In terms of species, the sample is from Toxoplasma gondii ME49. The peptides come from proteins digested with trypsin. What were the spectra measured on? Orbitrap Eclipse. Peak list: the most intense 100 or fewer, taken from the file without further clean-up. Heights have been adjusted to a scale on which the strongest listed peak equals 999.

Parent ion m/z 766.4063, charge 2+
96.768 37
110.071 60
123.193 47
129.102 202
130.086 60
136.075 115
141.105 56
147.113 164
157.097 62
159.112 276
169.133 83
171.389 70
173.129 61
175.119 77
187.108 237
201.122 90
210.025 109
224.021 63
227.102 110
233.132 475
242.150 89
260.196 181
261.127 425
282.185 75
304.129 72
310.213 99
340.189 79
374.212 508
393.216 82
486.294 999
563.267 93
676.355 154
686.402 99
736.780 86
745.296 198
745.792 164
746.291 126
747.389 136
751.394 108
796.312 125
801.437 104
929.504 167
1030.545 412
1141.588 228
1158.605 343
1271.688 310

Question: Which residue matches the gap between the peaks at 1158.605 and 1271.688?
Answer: The step is 113.083; leucine or isoleucine (L/I) has residue mass 113.084 and matches it.

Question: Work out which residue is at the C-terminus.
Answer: Lysine, written K.

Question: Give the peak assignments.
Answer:
147.113	y1 +K
260.196	y2 +I
486.294	y4 +PE
801.437	y7 +DSI
929.504	y8 +Q
1030.545	y9 +T
1158.605	y10 +Q
1271.688	y11 +I
261.127	b2 +M(+15.99)L
374.212	b3 +I
129.102	y1-H2O
130.086	y1-NH3
310.213	b3-CH4SO
233.132	a2
227.102	internal-PE
242.150	internal-IQ
340.189	internal-IPE

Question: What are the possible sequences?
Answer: M(+15.99)LIQTQDSIPEIK
How sure: very high
Runners-up: none found

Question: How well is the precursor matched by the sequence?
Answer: The calculated m/z equals 766.4054; accordingly, the error equals +1.1 ppm.